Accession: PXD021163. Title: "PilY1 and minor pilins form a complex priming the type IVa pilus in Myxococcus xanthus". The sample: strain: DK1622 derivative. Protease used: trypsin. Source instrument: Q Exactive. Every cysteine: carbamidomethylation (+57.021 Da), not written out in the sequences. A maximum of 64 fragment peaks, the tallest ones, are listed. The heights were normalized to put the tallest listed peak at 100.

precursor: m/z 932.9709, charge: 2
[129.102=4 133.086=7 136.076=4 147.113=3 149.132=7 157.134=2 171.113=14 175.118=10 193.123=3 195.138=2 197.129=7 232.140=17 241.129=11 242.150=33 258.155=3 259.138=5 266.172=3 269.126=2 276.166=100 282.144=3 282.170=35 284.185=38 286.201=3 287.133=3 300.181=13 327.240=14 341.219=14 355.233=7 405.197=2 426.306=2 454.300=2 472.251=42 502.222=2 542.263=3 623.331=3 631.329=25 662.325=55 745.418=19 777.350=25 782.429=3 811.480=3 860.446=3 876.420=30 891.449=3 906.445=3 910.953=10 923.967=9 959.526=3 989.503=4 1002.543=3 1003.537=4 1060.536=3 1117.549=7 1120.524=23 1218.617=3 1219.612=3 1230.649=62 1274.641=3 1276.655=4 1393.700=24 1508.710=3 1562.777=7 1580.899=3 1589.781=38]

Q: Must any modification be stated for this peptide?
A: No modification to report.

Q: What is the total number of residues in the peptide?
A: The peptide is 17 residues long.

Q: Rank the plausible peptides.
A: TRVDGTFEVDLLGADTR
Match confidence: 0.99

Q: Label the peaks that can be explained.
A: y1 (175.12), b2-17 (241.13), internal LGA (242.15), b2 (258.16), y2-17 (259.14), y2 (276.17), internal LLGA (355.23), b4 (472.25), y5-17 (502.22), y7 (745.42), y8 (860.45), parent-18^2+ (923.97), y9 (959.53), b10 (1120.52), y13 (1393.70), y14 (1508.71), b15 (1589.78)

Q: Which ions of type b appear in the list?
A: b2, b4, b10 and b15.

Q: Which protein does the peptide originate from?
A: Lipoprotein (MXAN_5297, Q1D1M5), residues 59 to 75.

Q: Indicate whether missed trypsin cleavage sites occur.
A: n = 1; after R2.